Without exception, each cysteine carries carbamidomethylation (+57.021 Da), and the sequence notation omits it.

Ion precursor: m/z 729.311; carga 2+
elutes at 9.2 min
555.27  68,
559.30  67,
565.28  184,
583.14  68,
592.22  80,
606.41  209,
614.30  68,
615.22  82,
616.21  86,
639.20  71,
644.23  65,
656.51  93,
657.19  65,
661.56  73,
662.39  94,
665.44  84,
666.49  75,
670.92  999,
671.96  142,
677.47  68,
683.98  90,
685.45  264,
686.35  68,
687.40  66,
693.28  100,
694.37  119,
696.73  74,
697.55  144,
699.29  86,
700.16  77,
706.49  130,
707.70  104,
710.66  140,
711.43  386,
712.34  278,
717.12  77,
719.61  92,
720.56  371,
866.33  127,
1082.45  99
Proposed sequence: HADREQESEEEV (high)
Calculated monoisotopic mass: 1456.6066 Da | Protein match: Transmembrane protein 45A (Tmem45a, Q60774) | Residues: 262-273 | Taxon: Mus musculus | Neutral mass: 1456.607 Da | Residues the ladder does not order: H1-E7, S8-E9
Fragment assignments: 592.22 = y5 or b5-NH3, 606.41 = b10(2+), 670.92 = b11(2+), 720.56 = p-H2O(2+), 866.33 = b7, 1082.45 = b9

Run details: Source species: Mus musculus. Conditions of this sample: material: pulmonary artery smooth muscle cells; treatment: hypoxia. Cleavage enzyme: trypsin. Tandem mass spectra were obtained on Orbitrap Fusion ETD. Fragment m/z values are accurate only to about 0.5.